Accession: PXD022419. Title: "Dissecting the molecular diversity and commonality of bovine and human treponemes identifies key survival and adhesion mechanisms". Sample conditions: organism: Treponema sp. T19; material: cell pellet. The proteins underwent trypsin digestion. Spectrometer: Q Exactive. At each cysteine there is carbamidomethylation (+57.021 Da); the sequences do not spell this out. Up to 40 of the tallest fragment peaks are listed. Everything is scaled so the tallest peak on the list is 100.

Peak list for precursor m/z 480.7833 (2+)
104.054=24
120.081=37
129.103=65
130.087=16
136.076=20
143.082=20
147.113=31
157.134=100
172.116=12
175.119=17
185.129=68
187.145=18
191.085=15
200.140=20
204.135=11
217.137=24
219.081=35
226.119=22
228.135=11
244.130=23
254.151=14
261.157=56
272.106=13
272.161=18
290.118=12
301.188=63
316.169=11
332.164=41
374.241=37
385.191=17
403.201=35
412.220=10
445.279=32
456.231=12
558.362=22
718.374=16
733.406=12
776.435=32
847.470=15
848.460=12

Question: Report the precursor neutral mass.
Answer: 959.552 Da = 2 × (m/z − 1.00728).

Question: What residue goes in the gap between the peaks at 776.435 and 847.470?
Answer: The residue mass of alanine (A) is 71.037, which matches the gap of 71.035.

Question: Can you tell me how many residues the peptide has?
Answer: The peptide has 9 residues.

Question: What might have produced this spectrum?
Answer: IASMLALNK
Confidence: high, 99%

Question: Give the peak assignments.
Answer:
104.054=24 [Imm-M]
120.081=37 [none]
129.103=65 [y1-18]
130.087=16 [y1-17]
136.076=20 [none]
143.082=20 [none]
147.113=31 [y1]
157.134=100 [a2]
172.116=12 [none]
175.119=17 [none]
185.129=68 [b2]
187.145=18 [none]
191.085=15 [internal-SM-28]
200.140=20 [internal-LN-28]
204.135=11 [none]
217.137=24 [none]
219.081=35 [internal-SM]
226.119=22 [none]
228.135=11 [internal-LN]
244.130=23 [y2-17]
254.151=14 [b3-18]
261.157=56 [y2]
272.106=13 [internal-ASM-18]
272.161=18 [b3]
290.118=12 [internal-ASM]
301.188=63 [none]
316.169=11 [internal-MLA]
332.164=41 [internal-SML]
374.241=37 [y3]
385.191=17 [b4-18]
403.201=35 [b4]
412.220=10 [none]
445.279=32 [y4]
456.231=12 [none]
558.362=22 [y5]
718.374=16 [none]
733.406=12 [none]
776.435=32 [y7]
847.470=15 [y8]
848.460=12 [none]

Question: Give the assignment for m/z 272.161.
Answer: The peak at m/z 272.161 belongs to b3, i.e. the first 3 residues (IAS), charge 1+.

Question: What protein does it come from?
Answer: Uncharacterized protein (HMPREF9195_01999, A0AA87TE66, Treponema medium), residues 115 to 123.

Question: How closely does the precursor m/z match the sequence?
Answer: The theoretical m/z is 480.7810, which gives an error of +4.8 ppm.